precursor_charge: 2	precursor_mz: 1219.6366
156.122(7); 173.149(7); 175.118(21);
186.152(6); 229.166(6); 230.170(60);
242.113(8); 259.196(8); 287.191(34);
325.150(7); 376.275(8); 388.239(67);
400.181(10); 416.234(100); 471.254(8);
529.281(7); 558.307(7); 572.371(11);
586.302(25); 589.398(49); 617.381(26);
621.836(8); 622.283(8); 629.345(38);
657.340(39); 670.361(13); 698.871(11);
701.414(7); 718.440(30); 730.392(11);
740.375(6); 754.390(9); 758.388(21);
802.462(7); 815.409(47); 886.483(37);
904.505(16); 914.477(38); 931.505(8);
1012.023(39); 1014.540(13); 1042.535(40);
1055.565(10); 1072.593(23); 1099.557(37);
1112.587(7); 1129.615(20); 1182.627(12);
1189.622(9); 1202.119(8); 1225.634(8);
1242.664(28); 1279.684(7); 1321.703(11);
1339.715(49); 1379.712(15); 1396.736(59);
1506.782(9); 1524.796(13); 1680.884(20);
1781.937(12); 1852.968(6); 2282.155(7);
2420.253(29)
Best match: [TMT6plex]-GEP[Oxidation]GATGVQGPP[Oxidation]GPAGEEGK[TMT6plex]R, 90%
Modified residues: a TMT 6/10/11-plex tag on the N-terminus, oxidation on P3, oxidation on P12 and a TMT 6/10/11-plex tag on K20 | Elemental formula: C97[13C]8H170N28[15N]2O36 | Intensity explained: 88% | Bond coverage: 17 of 20 | From protein: Collagen alpha-1(I) chain (Col1a1, P11087) | Protein's organism: Mus musculus | Observed mass: 2437.259 Da
Peak assignments: 175.118 -> y1, 230.170 -> tag ion, 242.113 -> int P[Oxidation]GA, 259.196 -> a1, 287.191 -> b1, 325.150 -> int GPP[Oxidation]G, 388.239 -> a2, 400.181 -> int P[Oxidation]GATG, 416.234 -> b2, 529.281 -> b3, 558.307 -> a4, 572.371 -> y3-NH3, 586.302 -> b4, 589.398 -> y3, 621.836 -> y10++, 629.345 -> a5, 657.340 -> b5, 670.361 -> y11++, 698.871 -> y12++, 701.414 -> y4-NH3, 718.440 -> y4, 730.392 -> a6, 740.375 -> b6-H2O, 754.390 -> y13-NH3++, 758.388 -> b6, 815.409 -> b7, 886.483 -> a8, 904.505 -> y6, 914.477 -> b8, 1012.023 -> y19++, 1014.540 -> a9, 1042.535 -> b9, 1055.565 -> y8-NH3, 1072.593 -> y8, 1099.557 -> b10, 1112.587 -> y9-NH3, 1129.615 -> y9, 1225.634 -> y10-NH3, 1242.664 -> y10, 1321.703 -> y11-H2O, 1339.715 -> y11, 1379.712 -> y12-NH3, 1396.736 -> y12, 1506.782 -> y13-H2O, 1524.796 -> y13, 1680.884 -> y15, 1781.937 -> y16, 1852.968 -> y17

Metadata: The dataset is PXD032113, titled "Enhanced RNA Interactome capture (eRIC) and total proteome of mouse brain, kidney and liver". The sample under study is from Mus musculus. Conditions of this sample: strain: C57BL/6J; genotype: wild type. Proteins were subjected to digestion with trypsin. Acquisition instrument: Orbitrap Fusion Lumos.